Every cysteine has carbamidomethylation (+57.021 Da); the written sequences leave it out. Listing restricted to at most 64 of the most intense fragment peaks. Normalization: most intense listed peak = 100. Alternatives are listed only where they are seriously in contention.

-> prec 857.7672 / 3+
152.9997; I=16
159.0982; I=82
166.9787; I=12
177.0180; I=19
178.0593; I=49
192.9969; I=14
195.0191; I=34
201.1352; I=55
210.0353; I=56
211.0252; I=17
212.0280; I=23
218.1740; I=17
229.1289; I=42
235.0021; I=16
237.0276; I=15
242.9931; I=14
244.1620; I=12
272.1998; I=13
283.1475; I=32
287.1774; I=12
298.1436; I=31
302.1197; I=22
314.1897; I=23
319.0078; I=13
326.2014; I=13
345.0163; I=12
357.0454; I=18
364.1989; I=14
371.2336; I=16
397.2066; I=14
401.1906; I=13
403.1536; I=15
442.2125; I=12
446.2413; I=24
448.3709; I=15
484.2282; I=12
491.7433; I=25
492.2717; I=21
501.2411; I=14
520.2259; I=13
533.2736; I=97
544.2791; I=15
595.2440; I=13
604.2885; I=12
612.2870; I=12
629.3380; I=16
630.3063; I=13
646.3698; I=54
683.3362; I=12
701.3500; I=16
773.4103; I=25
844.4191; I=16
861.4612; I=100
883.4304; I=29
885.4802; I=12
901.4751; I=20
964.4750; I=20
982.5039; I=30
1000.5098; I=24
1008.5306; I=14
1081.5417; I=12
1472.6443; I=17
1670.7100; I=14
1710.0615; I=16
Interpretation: EVSADQVATVVWDYFSQLSNNAK (prob. 90%)
Modifications: none | Molecular formula: C114H171N29O39 | Monoisotopic mass: 2570.2289 Da | Precursor error: +19.8 ppm | Bonds covered: 7 of 22 | Species: Canis lupus | Measured neutral mass: 2570.280 Da | Termini: one end was not made by the enzyme | Order not fixed by the main ion series: E1-V2, S3-V10, V11-Y14, S16-Q17, N20-K23
Assignments: b2 at 229.1289; b3-H2O at 298.1436; y3-H2O at 314.1897; int VATV at 371.2336; int VWD at 401.1906; y4 at 446.2413; y5 at 533.2736; b6-H2O at 612.2870; y6-NH3 at 629.3380; y6 at 646.3698; y8-NH3 at 844.4191; y8 at 861.4612; b9-H2O at 883.4304; b10-H2O at 982.5039; b10 at 1000.5098; y9 at 1008.5306; b11-H2O at 1081.5417

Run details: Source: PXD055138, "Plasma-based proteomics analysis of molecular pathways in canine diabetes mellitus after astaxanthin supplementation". The sample was taken from Canis lupus familiaris. Experimental condition: material: blood plasma (pooled within group); health: diabetes mellitus; time: day 0; method: nano-LC C18, positive mode, Q-TOF compact, label-free. The peptides come from proteins digested with trypsin.